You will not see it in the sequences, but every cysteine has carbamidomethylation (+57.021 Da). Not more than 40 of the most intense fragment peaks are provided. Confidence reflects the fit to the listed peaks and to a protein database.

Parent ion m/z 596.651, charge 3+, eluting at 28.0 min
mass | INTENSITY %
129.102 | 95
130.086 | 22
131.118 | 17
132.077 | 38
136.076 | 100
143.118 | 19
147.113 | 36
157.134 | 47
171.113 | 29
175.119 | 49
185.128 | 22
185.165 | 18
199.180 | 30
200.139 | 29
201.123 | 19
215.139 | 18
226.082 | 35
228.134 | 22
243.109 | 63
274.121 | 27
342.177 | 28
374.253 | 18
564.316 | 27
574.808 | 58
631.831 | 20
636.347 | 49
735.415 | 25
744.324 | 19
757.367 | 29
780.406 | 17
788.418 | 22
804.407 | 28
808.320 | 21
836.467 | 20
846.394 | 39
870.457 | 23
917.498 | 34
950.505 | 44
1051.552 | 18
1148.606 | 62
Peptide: NQVALNPTNTVFDAKR
Est. probability: 0.99
Also possible: none
Modified residues: none | Monoisotopic mass: 1786.9326 Da | Matched intensity: 37% | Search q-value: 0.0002 | Order not fixed by the main ion series: N1-Q2, A4-L5, F12-D13, A14-K15
Annotated peaks:
- 175.12: y1
- 374.25: y3
- 636.35: y5
- 735.42: y6
- 836.47: y7
- 950.51: y8
- 1051.55: y9
- 1148.61: y10
- 574.81: y10 2+
- 631.83: y11 2+
- 243.11: b2
- 342.18: b3
- 226.08: b2-NH3

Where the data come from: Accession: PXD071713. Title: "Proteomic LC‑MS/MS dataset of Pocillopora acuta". Material from Pocillopora acuta was analysed. Experimental condition: material: whole larvae (pool of 10); time: stage 4 settler. Protease for the digest: trypsin. The instrument in this experiment was Q Exactive HF; ions were fragmented by HCD.